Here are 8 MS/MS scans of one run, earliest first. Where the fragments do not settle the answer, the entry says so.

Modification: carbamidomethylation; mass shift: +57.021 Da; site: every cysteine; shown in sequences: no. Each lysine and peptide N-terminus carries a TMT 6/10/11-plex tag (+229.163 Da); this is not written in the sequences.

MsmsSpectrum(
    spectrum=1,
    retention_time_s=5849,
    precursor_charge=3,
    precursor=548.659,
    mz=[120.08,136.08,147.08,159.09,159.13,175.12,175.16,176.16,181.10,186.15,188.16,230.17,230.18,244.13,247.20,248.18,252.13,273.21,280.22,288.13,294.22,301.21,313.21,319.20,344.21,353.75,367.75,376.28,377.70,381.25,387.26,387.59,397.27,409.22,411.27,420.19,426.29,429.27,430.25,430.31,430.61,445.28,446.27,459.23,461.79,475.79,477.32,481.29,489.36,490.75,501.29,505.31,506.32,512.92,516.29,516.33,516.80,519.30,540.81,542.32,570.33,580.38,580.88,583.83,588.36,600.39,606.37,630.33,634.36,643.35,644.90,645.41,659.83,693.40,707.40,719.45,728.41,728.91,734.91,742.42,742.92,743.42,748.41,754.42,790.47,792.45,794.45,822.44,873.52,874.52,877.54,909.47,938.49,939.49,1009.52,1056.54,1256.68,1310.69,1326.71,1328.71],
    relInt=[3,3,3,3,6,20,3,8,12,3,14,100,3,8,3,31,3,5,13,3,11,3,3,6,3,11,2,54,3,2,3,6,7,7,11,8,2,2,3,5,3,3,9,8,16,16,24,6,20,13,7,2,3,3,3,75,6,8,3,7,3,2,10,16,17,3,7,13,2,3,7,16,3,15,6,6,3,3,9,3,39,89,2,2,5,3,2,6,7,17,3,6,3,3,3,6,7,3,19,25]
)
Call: KFSESETK isolated at M+1 (0.99)
Backbone bonds with an ion: 7 of 7
Taxon: Homo sapiens
Assignments: cleaved tag 230.17 | y1 376.28 | y2 477.32 | y3-H2O 588.36 | b4^2+ 475.79 | b6^2+ 583.83 | y4 693.40 | b3^2+ 411.27 | b1^2+ 294.22 | b5^2+ 519.30 | prec-H2O^3+ 542.32 | y3 606.37 | y6 909.47 | y7 1056.54 | y5 822.44 | imm F 120.08 | b2^2+ 367.75

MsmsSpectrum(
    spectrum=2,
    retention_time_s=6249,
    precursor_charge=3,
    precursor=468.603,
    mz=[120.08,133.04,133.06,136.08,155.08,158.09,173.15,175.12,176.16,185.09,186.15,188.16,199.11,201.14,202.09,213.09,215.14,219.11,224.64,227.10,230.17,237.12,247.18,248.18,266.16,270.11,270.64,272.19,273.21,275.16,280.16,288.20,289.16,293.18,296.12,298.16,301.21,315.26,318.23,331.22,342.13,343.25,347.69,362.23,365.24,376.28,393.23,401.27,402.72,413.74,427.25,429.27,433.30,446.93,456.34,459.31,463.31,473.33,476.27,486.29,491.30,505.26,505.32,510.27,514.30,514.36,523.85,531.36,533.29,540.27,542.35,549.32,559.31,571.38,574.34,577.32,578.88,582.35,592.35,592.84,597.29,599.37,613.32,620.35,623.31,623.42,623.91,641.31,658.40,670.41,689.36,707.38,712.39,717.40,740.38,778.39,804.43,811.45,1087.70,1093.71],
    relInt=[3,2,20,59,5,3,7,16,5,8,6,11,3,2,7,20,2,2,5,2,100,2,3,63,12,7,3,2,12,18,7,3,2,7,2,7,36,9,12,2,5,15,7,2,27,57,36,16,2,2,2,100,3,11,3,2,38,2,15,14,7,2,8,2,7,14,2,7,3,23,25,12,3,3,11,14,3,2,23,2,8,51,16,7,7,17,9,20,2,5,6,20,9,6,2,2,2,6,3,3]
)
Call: AQLGPDESK isolated at M+1 (0.99)
Backbone bonds with an ion: 8 of 8
Taxon: Homo sapiens
Assignments: cleaved tag 230.17 | b2 429.27 | y1 376.28 | b4 599.37 | y2 463.31 | b1 301.21 | b3 542.35 | y3 592.35 | y4 707.38 | a2 401.27 | a3 514.36 | a1 273.21 | y3-H2O 574.34 | internal GPD 270.11 | b6 811.45 | y4-H2O 689.36 | internal PDE 342.13 | a4 571.38 | b4-NH3 582.35 | y5 804.43 | y5^2+ 402.72

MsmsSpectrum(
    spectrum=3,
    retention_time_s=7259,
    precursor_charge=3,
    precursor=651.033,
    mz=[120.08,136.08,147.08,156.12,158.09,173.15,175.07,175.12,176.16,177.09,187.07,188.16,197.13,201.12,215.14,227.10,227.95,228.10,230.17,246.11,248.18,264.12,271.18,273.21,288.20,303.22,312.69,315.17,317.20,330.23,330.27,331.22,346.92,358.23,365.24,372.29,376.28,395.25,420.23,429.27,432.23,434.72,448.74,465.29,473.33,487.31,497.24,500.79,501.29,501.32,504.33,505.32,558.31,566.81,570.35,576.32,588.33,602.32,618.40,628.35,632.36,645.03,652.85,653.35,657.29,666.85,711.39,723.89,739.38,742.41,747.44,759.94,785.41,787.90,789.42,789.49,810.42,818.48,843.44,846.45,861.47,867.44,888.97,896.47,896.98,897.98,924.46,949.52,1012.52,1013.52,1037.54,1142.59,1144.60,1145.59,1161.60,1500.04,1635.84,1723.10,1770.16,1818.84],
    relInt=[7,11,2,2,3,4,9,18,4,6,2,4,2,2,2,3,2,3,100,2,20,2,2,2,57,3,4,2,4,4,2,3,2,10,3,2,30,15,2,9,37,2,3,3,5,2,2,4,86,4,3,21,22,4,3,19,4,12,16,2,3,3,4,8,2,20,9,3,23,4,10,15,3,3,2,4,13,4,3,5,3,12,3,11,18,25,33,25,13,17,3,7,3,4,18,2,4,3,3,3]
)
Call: SDKPDMAEIEK isolated at M+1 (0.99)
Backbone bonds with an ion: 9 of 10
Taxon: Homo sapiens
Assignments: cleaved tag 230.17 | b5^2+ 501.29 | b2 432.23 | y1 376.28 | y6 949.52 | y2 505.32 | b8^2+ 666.85 | y8 1161.60 | y3 618.40 | b3^2+ 395.25 | y9^2+ 759.94 | b7^2+ 602.32 | y4 747.44 | b6^2+ 566.81 | y5 818.48 | b1 317.20 | b3 789.49 | prec-NH3^3+ 645.03 | b10^2+ 787.90 | internal DKP 570.35 | y2-H2O 487.31 | internal PDMAEI 657.29

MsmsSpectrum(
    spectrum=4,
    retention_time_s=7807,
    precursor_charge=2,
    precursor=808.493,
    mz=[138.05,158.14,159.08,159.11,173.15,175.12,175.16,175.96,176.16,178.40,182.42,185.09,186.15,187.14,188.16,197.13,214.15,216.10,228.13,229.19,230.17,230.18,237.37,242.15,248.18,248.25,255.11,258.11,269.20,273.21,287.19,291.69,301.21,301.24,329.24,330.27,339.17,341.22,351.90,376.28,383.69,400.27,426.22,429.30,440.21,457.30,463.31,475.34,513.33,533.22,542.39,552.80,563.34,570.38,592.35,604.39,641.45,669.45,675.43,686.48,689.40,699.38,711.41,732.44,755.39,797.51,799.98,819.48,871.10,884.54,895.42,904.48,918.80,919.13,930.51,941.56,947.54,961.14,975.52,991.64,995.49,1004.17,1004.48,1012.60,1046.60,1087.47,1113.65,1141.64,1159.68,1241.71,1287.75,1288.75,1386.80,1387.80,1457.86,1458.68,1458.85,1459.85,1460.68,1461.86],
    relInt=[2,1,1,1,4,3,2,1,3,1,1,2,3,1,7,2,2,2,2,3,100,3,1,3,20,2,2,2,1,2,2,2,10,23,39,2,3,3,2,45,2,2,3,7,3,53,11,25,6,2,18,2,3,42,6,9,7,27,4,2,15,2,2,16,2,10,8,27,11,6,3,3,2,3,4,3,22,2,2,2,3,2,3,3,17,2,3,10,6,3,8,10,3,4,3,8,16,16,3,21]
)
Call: VQLVQSGAEVK (0.99)
Backbone bonds with an ion: 10 of 10
Assignments: cleaved tag 230.17 | b2 457.30 | y1 376.28 | b3 570.38 | b1 329.24 | b4 669.45 | y6 819.48 | y2 475.34 | a1 301.24 | y7 947.54 | a3 542.39 | y8 1046.60 | y5 732.44 | b5 797.51 | b9 1141.64 | y10 13C 1288.75 | y3 604.39 | y10 1287.75 | prec-NH3^2+ 799.98 | a2 429.30 | a4 641.45 | b6 884.54 | y9 1159.68 | y7-NH3 930.51 | y4 675.43 | b7 941.56 | a9 1113.65 | internal QLV 341.22 | b8 1012.60 | internal QL 242.15 | internal QL-CO 214.15 | internal GAE 258.11 | internal VQ 228.13 | internal QS 216.10

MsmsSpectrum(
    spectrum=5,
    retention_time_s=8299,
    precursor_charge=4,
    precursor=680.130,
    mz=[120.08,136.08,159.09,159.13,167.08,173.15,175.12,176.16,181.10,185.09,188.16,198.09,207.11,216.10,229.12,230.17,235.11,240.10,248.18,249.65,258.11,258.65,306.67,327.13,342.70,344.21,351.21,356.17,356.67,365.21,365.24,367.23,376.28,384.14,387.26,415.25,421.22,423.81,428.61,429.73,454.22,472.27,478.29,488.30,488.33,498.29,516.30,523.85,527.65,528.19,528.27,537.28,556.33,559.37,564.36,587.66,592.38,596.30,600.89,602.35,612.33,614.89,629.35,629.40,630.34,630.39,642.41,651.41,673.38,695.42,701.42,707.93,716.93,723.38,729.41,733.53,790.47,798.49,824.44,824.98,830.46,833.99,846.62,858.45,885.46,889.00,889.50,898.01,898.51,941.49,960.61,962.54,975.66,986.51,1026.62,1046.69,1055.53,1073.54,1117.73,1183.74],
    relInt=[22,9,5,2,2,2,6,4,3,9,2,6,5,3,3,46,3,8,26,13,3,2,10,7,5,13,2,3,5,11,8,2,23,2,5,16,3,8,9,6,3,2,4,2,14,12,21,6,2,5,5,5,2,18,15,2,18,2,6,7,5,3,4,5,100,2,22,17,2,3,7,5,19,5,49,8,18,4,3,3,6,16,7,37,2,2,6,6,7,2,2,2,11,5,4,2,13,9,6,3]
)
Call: NATNVEQSFM(+15.99)TMAAEIKK isolated at M+1 (0.55); else NATNVEQSFMTM(+15.99)AAEIKK isolated at M+1 (0.35)
Taxon: Homo sapiens
Assignments (top candidate): b4 630.34 | b5 729.41 | cleaved tag 230.17 | b6 858.45 | y1 376.28 | imm F 120.08 | b3 516.30 | y6^2+ 559.37 | b2 415.25 | y4^2+ 488.33 | b8-H2O 1055.53 | b1 344.21 | b3-H2O 498.29 | y4 975.66 | b8 1073.54 | internal EQ-H2O 240.10 | y3^2+ 423.81 | y2 733.53 | y3 846.62 | a5 701.42 | a4 602.35 | y6 1117.73 | y5^2+ 523.85 | internal TN-H2O 198.09 | a6 830.46 | internal SF-CO 207.11 | a2 387.26 | b7 986.51 | b4-H2O 612.33 | internal VE 229.12 | internal EQ 258.11 | internal SF 235.11 | internal TN 216.10 | a3 488.30 | y5 1046.69

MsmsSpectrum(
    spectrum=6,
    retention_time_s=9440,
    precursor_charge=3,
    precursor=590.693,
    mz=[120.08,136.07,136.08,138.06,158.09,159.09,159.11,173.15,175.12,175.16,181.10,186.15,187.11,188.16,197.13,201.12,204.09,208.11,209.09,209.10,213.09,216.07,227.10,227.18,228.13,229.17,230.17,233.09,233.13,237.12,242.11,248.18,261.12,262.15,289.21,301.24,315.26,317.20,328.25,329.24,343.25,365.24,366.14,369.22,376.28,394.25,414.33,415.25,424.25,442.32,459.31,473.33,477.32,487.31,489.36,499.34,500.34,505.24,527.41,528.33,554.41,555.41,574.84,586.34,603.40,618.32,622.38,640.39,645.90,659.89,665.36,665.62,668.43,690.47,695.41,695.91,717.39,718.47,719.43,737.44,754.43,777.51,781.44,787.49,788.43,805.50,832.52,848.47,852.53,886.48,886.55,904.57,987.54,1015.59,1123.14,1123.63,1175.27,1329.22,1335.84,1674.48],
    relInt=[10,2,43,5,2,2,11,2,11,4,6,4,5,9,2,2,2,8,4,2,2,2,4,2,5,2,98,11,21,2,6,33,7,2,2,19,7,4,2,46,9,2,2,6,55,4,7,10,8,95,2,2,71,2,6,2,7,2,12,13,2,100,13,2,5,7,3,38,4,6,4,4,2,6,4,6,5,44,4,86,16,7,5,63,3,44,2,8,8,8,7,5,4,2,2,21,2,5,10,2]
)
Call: VLIYSVQPYTK isolated at M+1 (0.99)
Backbone bonds with an ion: 10 of 10
Taxon: Homo sapiens
Assignments: b3 555.41 | cleaved tag 230.17 | b2 442.32 | y4 737.44 | y2 477.32 | b5-H2O 787.49 | y1 376.28 | b1 329.24 | b4 718.47 | b5 805.50 | imm Y 136.08 | y3 640.39 | internal PY-CO 233.13 | a1 301.24 | a3 527.41 | internal SV-CO 159.11 | y5-NH3 848.47 | y5-H2O^2+ 424.25 | internal PY 261.12 | a2 414.33 | a5 777.51 | y4^2+ 369.22 | a4 690.47 | b6 904.57 | internal SV 187.11 | internal VQ 228.13 | y4-H2O 719.43 | y3-H2O 622.38 | internal LI 227.18 | y2-H2O 459.31

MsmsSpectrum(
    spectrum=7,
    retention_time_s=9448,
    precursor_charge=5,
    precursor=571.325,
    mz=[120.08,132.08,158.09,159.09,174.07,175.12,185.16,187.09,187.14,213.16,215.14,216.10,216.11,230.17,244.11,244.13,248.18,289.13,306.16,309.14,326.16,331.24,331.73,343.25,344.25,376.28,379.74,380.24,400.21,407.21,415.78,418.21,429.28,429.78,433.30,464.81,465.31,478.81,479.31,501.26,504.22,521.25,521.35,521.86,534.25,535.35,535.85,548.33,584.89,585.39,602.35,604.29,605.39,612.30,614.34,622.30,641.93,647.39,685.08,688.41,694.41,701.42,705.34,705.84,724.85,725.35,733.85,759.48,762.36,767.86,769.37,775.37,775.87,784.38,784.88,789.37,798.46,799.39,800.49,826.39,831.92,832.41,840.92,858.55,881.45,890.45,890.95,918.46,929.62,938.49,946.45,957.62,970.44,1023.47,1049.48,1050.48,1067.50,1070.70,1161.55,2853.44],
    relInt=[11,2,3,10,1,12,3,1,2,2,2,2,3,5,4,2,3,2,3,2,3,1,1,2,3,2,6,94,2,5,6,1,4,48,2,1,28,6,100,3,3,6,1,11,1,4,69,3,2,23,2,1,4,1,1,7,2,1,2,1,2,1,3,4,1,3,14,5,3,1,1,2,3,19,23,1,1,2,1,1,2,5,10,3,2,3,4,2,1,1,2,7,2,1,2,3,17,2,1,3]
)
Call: KGDVVIVLTGWRPGSGFTNTMR isolated at M+3 (0.99)
Backbone bonds with an ion: 18 of 21
Taxon: Homo sapiens
Assignments: b5^2+ 479.31 | b3^2+ 380.24 | b6^2+ 535.85 | b4^2+ 429.78 | b7^2+ 585.39 | y14^2+ 13C 784.88 | y14^2+ 784.38 | y10 1067.50 | y13^2+ 733.85 | y1 175.12 | imm F 120.08 | y15^2+ 840.92 | imm W 159.09 | b5 957.62 | y5 622.30 | y4 521.25 | y15-H2O^2+ 13C 832.41 | b3 759.48 | cleaved tag 230.17 | y3 407.21 | y12^2+ 13C 705.84 | y16^2+ 13C 890.95 | internal GW 244.11 | b4 858.55 | y2 306.16 | y14-H2O^2+ 13C 775.87 | internal TGWR 501.26 | y1-NH3 158.09 | y10-NH3 1050.48 | internal GW-CO 216.11 | y12^2+ 705.34 | internal VI-CO 185.16 | y16^2+ 890.45 | y13-H2O^2+ 13C 725.35 | y4-NH3 504.22 | internal GWR 400.21 | y15-H2O^2+ 831.92 | y10-H2O 1049.48 | y2-NH3 289.13 | y14-H2O^2+ 775.37 | b8^2+ 641.93 | b6 1070.70 | internal TN 216.10 | internal VI 213.16 | internal LT 215.14 | y9 970.44 | y16-H2O^2+ 881.45 | internal LT-CO 187.14 | b16^3+ 694.41 | a5 929.62 | y13-H2O^2+ 724.85 | y5-H2O 604.29 | y10^2+ 534.25 | y6 769.37 | y11^2+ 612.30 | y7 826.39

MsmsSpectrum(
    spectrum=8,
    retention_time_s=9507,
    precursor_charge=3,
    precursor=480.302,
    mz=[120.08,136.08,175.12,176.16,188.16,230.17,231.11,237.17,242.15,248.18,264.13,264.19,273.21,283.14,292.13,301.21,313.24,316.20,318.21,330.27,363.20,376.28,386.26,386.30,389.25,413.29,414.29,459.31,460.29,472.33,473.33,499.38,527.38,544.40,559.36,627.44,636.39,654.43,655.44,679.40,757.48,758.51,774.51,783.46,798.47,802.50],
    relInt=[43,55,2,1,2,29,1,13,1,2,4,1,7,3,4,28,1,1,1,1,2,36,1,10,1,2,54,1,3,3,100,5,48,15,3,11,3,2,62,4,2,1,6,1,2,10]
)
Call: AILQFYPK isolated at M+1 (0.99)
Backbone bonds with an ion: 7 of 7
Taxon: Homo sapiens
Assignments: y2 473.33 | b4 655.44 | imm Y 136.08 | b2 414.29 | b3 527.38 | imm F 120.08 | y1 376.28 | cleaved tag 230.17 | b1 301.21 | y2^2+ 237.17 | a4 627.44 | a2 386.30 | b5 802.50 | a1 273.21 | a5 774.51 | a3 499.38 | y3 636.39 | y4 783.46 | internal LQ 242.15

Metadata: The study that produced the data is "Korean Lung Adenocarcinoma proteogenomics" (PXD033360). Sample species: Homo sapiens. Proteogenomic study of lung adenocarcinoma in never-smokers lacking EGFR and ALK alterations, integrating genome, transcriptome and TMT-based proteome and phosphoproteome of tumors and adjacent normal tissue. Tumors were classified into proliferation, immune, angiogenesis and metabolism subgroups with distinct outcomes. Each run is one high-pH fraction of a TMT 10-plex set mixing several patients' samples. Proteolysis was carried out with trypsin. Mass spectrometer Q Exactive, fragmentation HCD.